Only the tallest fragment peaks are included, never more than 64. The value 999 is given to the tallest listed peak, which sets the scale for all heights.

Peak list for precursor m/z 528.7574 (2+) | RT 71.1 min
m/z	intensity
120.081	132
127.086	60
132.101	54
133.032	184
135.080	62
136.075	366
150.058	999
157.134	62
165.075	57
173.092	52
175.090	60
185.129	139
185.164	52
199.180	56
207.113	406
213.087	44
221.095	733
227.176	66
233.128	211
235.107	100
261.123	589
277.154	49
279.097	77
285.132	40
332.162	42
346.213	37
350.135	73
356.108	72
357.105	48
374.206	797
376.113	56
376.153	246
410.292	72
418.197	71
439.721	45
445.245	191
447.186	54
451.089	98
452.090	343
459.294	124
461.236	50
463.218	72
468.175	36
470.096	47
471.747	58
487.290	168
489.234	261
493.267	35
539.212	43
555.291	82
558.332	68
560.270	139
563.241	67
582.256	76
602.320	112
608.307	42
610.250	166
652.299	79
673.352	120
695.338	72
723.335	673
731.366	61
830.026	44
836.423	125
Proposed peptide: AYDPYLIAM [very strong, 99%]
Modifications: none
Chemical formula: C50H73N9O14S
Calculated monoisotopic mass: 1055.4998 Da
Precursor error: +0.5 ppm
Matched intensity: 56%
Bond coverage: 7 of 8
Peaks accounted for:
y1+: 150.058
internal PYL: 374.206
y2+: 221.095
b6+: 723.335
a2+: 207.113
immonium Y: 136.075
internal DPYL: 489.234
internal YDP: 376.153
internal PYLI: 487.290
b5+: 610.250
b7+: 836.423
b2+: 235.107
a5+: 582.256
b3+: 350.135
a6+: 695.338
internal PYLIA: 558.332
b4+: 447.186
internal YDPY: 539.212

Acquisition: The sample analysed here came from Homo sapiens. Cryomilled cell lysis, HLA-I immunoaffinity purification with W6/32, acid elution, RP-HPLC fractionation pooled into 9 pools, iRT peptides spiked; DDA LC-MS/MS on Q Exactive Plus. Recorded for this sample: strain: C1R.B*07:02; material: B-lymphoblastoid cells; genotype: transfected with HLA-B*07:02; treatment: uninfected; extract: HLA class I peptides immunopurified with W6/32 antibody; fraction: pool 7. The peptides were measured without protease digestion.